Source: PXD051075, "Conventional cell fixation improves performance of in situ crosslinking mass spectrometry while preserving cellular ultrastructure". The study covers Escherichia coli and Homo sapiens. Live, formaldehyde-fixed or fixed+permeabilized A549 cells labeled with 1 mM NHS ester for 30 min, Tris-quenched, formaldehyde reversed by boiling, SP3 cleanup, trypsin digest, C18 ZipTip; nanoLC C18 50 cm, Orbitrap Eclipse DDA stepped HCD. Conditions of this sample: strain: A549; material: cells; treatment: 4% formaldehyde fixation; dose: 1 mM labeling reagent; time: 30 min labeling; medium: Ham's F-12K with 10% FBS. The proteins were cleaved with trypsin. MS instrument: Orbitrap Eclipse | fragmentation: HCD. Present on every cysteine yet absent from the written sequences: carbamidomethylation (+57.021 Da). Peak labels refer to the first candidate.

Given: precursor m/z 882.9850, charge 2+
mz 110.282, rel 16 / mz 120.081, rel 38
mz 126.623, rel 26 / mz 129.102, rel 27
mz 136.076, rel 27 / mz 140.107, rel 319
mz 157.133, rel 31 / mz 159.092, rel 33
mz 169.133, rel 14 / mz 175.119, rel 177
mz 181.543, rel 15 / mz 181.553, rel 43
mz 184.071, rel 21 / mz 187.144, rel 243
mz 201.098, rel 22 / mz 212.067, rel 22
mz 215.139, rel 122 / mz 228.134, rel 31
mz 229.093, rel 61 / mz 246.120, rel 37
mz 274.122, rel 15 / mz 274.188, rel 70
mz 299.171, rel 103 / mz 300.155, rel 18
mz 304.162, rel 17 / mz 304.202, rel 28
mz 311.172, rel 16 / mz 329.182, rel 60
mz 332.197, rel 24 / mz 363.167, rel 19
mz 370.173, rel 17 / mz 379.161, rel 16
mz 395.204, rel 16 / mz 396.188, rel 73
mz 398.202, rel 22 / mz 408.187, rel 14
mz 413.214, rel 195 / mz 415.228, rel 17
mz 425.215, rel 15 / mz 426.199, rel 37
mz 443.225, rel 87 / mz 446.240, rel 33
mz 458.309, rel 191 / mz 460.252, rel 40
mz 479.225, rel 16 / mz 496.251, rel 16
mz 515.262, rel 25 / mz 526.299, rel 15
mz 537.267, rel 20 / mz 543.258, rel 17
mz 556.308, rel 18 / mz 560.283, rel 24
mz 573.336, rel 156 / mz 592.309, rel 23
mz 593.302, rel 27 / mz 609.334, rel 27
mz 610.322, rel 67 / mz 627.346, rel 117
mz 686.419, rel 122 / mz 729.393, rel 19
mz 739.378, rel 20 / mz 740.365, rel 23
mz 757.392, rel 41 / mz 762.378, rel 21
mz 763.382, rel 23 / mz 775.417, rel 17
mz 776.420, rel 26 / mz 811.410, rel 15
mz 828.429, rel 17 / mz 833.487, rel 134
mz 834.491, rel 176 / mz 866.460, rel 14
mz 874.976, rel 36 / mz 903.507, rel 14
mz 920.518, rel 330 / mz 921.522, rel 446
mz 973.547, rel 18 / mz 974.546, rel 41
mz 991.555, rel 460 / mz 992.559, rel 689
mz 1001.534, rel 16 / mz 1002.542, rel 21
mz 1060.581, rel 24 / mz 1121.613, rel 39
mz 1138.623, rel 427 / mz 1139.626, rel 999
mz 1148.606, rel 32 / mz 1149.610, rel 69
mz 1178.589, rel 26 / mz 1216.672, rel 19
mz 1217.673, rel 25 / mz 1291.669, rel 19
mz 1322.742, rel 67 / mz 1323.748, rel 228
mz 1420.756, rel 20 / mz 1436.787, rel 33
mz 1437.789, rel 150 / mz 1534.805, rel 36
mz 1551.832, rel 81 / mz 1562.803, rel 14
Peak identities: 991.555 y8 | 1138.623 y9 | 920.518 y7 | 187.144 a2 | 413.214 internal NNK[+56.0262] | 458.309 y3 | 175.119 y1 | 573.336 y4 | 833.487 y6 | 686.419 y5 | 215.139 b2 | 627.346 b5 | 443.225 b4 | 274.188 y2 | 610.322 b5-NH3 | 1322.742 y10 | 329.182 b3 | 757.392 b6-NH3 | 120.081 imm(F) | 426.199 b4-NH3 | 1436.787 y11 | 446.240 internal NK[+56.0262]F | 609.334 b5-H2O | 560.283 internal NNK[+56.0262]F | 973.547 y8-H2O | 556.308 y4-NH3 | 828.429 b7-NH3 | 415.228 a4 | 311.172 b3-H2O | 425.215 b4-H2O | 526.299 internal LNNK[+56.0262]
Sequence: TLNNK[+56.0262]FASFIDK[+56.0262]VR 0.90
Molecular formula: C81H129N21O23; Explained intensity: 42%; Backbone bonds with an ion: 12 of 13; Observed mass: 1763.955 Da; Stretches of unproven order: T1-L2